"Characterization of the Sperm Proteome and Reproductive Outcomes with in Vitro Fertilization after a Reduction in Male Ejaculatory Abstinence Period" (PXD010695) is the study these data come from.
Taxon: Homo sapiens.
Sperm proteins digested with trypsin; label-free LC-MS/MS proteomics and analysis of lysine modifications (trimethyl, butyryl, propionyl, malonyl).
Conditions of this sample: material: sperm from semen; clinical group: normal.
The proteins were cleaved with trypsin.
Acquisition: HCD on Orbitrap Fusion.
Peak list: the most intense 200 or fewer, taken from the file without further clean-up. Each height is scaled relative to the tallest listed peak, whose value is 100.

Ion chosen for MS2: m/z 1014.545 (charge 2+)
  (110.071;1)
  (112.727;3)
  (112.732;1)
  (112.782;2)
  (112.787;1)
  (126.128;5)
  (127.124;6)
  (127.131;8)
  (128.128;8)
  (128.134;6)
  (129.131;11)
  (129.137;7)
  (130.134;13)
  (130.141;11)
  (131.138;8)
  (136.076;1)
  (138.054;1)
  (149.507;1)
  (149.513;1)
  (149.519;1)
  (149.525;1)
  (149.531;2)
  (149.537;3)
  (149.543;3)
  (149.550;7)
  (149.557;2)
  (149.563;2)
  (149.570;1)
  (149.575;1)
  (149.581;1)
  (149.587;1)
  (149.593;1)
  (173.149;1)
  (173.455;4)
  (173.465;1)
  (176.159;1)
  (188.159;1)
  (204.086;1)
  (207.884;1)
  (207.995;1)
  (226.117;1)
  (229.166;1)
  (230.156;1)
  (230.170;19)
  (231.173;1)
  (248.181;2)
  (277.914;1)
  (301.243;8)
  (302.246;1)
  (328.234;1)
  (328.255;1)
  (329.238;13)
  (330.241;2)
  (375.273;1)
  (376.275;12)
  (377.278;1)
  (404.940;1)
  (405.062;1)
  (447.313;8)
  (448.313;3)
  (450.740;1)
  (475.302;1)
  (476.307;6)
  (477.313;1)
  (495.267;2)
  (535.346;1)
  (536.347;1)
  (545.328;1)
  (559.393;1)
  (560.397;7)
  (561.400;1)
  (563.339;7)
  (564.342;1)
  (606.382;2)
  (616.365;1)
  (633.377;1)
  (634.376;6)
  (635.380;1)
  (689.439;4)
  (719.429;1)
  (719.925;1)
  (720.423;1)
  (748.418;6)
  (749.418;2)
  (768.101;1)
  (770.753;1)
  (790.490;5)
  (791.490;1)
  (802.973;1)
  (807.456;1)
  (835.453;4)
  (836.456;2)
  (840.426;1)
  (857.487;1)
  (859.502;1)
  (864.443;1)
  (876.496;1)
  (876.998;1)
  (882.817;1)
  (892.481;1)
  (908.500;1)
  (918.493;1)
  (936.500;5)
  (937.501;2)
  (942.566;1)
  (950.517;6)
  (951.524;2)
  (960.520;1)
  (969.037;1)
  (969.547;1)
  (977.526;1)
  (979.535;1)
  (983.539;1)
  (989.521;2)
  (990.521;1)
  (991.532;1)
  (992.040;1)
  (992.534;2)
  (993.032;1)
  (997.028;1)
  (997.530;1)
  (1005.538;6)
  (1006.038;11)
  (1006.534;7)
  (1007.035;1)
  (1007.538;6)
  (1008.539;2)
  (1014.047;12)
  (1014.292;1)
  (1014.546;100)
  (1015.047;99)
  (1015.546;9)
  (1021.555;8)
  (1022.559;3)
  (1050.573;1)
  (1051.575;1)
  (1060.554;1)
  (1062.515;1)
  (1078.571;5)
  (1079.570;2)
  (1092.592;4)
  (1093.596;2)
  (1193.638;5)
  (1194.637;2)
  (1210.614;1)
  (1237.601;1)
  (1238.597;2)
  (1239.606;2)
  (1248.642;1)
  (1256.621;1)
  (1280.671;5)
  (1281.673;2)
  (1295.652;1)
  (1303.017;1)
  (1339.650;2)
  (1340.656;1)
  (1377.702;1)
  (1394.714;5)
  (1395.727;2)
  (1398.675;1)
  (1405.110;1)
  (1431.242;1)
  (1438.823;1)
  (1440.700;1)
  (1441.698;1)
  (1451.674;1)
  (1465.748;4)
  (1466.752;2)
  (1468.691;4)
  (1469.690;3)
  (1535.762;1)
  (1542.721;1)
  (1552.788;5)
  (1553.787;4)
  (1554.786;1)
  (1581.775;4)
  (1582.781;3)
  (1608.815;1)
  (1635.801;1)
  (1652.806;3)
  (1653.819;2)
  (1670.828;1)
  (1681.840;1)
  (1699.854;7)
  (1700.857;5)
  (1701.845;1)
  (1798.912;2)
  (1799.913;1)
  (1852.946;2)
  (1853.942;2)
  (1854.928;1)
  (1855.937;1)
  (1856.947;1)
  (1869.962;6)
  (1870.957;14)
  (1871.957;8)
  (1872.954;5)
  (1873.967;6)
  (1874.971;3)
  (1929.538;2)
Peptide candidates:
1. [+229.1629]-VFSANSTAAC[+57.0215]TELAK[+229.1629], very high, 99%
Monoisotopic mass: 2027.0763 Da
Matched intensity: 78%
Bonds covered: 14 of 14
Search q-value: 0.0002
Species: Homo sapiens
Observed mass: 2027.075 Da
Fragment matches: 126.128 = reporter ion; 127.124 = reporter ion; 127.131 = reporter ion; 128.128 = reporter ion; 128.134 = reporter ion; 129.131 = reporter ion; 129.137 = reporter ion; 130.134 = reporter ion; 130.141 = reporter ion; 131.138 = reporter ion; 230.170 = tag ion; 231.173 = tag ion 13C; 301.243 = a1; 302.246 = a1 13C; 329.238 = b1; 330.241 = b1 13C; 376.275 = y1; 377.278 = y1 13C; 447.313 = y2; 448.313 = y2 13C; 476.307 = b2; 477.313 = b2 13C; 535.346 = a3; 536.347 = a3 13C; 545.328 = b3-H2O; 560.397 = y3; 561.400 = y3 13C; 563.339 = b3; 564.342 = b3 13C; 606.382 = a4; 616.365 = b4-H2O; 634.376 = b4; 635.380 = b4 13C; 689.439 = y4; 720.423 = a5; 748.418 = b5; 749.418 = b5 13C; 790.490 = y5; 791.490 = y5 13C; 807.456 = a6; 835.453 = b6; 836.456 = b6 13C; 908.500 = a7; 918.493 = b7-H2O; 936.500 = b7; 937.501 = b7 13C; 950.517 = y6; 951.524 = y6 13C; 989.521 = b8-H2O; 990.521 = b8-H2O 13C; 991.532 = b8-H2O 13C2; 1005.538 = prec-H2O++; 1006.038 = prec-NH3++; 1006.534 = prec-NH3++ 13C; 1007.035 = prec-NH3++ 13C2; 1014.546 = prec++; 1015.047 = prec++ 13C; 1015.546 = prec++ 13C2; 1021.555 = y7; 1022.559 = y7 13C; 1050.573 = a9; 1051.575 = a9 13C; 1060.554 = b9-H2O; 1078.571 = b9; 1079.570 = b9 13C; 1092.592 = y8; 1093.596 = y8 13C; 1193.638 = y9; 1194.637 = y9 13C; 1210.614 = a10; 1238.597 = b10; 1239.606 = b10 13C; 1280.671 = y10; 1281.673 = y10 13C; 1339.650 = b11; 1340.656 = b11 13C; 1394.714 = y11; 1395.727 = y11 13C; 1440.700 = a12; 1441.698 = a12 13C; 1451.674 = b12-NH3; 1465.748 = y12; 1466.752 = y12 13C; 1468.691 = b12; 1469.690 = b12 13C; 1535.762 = y13-NH3; 1552.788 = y13; 1553.787 = a13; 1554.786 = a13 13C; 1581.775 = b13; 1582.781 = b13 13C; 1635.801 = b14-NH3; 1652.806 = b14; 1653.819 = b14 13C; 1681.840 = y14-H2O; 1699.854 = y14; 1700.857 = y14 13C; 1701.845 = y14 13C2